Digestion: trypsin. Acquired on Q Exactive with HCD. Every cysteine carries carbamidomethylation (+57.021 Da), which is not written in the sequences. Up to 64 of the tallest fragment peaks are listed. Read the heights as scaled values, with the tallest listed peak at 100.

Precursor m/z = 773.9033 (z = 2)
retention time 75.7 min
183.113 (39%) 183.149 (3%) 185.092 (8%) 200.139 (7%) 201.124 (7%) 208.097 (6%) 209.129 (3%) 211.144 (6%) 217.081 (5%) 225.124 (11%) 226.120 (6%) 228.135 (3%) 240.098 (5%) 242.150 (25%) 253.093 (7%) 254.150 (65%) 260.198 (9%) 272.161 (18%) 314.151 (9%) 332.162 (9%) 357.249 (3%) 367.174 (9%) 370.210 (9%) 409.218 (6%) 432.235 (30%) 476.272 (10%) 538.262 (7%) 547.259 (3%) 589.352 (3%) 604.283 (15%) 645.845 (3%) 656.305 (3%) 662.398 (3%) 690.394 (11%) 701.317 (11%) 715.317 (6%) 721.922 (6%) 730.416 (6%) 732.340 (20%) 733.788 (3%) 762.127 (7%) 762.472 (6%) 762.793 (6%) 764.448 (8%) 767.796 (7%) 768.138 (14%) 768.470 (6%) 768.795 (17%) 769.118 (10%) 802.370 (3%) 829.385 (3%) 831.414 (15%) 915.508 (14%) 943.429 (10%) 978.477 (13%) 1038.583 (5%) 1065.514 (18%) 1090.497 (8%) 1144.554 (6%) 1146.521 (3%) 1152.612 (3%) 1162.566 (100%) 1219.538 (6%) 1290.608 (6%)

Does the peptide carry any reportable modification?
Modifications to report: none.

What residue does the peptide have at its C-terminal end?
The residue is arginine (R).

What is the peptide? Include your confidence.
LSALPSFVQGDAWR
Probability correct: 0.99

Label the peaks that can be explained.
b2-H2O = 183.11, LP-CO internal = 183.15, PS internal = 185.09, VQ-CO internal = 200.14, b2 = 201.12, LP internal = 211.14, VQ internal = 228.14, b3-H2O = 254.15, b3 = 272.16, PSF-H2O internal = 314.15, PSF internal = 332.16, y3 = 432.24, y4 = 547.26, y5 = 604.28, y6-NH3 = 715.32, y6 = 732.34, y7 = 831.41, y8 = 978.48, y9 = 1065.51, y10-H2O = 1144.55, y10 = 1162.57

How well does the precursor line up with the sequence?
Compared with the calculated m/z (773.9043), the error amounts to -1.2 ppm.

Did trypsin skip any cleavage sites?
None present.

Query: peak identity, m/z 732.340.
Peak at m/z 732.340, assigned y6: the last 6 residues (QGDAWR), charge 1+.